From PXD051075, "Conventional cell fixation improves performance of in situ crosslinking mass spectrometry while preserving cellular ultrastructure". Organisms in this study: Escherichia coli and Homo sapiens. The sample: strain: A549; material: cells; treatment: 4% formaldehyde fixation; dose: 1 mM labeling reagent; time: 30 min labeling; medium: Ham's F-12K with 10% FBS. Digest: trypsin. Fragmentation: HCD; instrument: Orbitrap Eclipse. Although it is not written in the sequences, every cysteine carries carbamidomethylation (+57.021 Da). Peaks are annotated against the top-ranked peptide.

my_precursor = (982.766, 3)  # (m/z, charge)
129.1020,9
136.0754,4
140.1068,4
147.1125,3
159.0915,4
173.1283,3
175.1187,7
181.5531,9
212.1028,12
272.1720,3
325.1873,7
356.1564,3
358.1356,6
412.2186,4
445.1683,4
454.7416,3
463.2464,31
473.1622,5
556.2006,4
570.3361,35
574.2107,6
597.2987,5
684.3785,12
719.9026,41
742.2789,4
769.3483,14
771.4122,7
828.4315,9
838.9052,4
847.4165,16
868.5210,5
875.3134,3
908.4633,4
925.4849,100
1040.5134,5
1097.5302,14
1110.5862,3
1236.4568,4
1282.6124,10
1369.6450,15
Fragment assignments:
175.1187  y1 +R
570.3361  y4 +PNK[Propionyl]
684.3785  y5 +N
771.4122  y6 +S
828.4315  y7 +G
925.4849  y8 +P
463.2464  y8^2
1040.5134  y9 +D
1097.5302  y10 +G
1282.6124  y12 +GQ
1369.6450  y13 +S
847.4165  y16^2 +PNL
358.1356  b3 +NDQ
473.1622  b4 +D
574.2107  b5 +T
875.3134  b7 +WD
908.4633  y8-NH3
838.9052  y16-NH3^2
556.2006  b5-H2O
742.2789  b6-H2O
445.1683  a4
212.1028  NP internal
325.1873  PNL internal
356.1564  PGSN internal
412.2186  PNLS internal
597.2987  PNLSGQ internal
136.0754  Imm-Y
159.0915  Imm-W
Ranked matches:
1) NDQDTWDYTNPNLSGQGDPGSNPNK[Propionyl]R | fairly confident, 90%
Calculated monoisotopic mass: 2945.2812 Da
Intensity explained: 77%
Bonds covered: 15 of 25
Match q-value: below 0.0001
Protein match: Heterogeneous nuclear ribonucleoprotein L (HNRNPL, P14866)
Location: 278-303
Organism: Homo sapiens